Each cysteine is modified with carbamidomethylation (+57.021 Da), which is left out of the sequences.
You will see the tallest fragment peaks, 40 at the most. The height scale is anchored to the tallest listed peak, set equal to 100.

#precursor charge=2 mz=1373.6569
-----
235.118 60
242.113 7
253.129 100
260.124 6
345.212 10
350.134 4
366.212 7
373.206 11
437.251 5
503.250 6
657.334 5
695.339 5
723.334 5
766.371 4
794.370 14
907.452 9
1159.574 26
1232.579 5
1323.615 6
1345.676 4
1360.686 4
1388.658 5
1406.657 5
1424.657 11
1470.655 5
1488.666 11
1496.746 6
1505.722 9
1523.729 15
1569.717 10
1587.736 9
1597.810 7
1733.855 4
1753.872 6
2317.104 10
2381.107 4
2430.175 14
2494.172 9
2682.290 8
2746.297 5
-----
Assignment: TTGIVM[Oxidation]DSGDGVTHTVPIYEGYALPH, very likely
Modifications: oxidation on M6
Formula: C121H184N30O41S
Mass error: +1.3 ppm
Bond coverage: 11 of 25
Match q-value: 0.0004
Specificity: one end was not made by the enzyme
Residues the ladder does not order: T1-G3, V5-D10, G11-V12, H14-T15, P17-E20, G21-Y22, P25-H26
Peak identities: 235.118 = y2-H2O; 242.113 = b3-H2O; 253.129 = y2; 260.124 = b3; 345.212 = a4; 350.134 = YEG internal; 366.212 = y3; 373.206 = b4; 437.251 = y4; 503.250 = PIYE internal; 657.334 = y6; 723.334 = PIYEGY internal; 794.370 = b16²⁺; 1159.574 = y10; 1323.615 = b14-CH4SO; 1424.657 = b15-CH4SO; 1470.655 = b15-H2O; 1488.666 = b15; 1496.746 = y13; 1523.729 = b16-CH4SO; 1569.717 = b16-H2O; 1587.736 = b16; 1597.810 = y14; 1733.855 = b18-CH4SO; 1753.872 = y16; 2317.104 = b23-CH4SO; 2381.107 = b23; 2430.175 = b24-CH4SO; 2494.172 = b24; 2746.297 = prec

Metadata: Sample species: Rattus norvegicus. The sample: material: bone marrow mesenchymal stem cells (lysate); pull-down: IgG control; extract: immunoprecipitate. The proteins underwent trypsin digestion. Data acquired on Q Exactive. Fragments with a clear isotope pattern were recalculated as singly charged ions.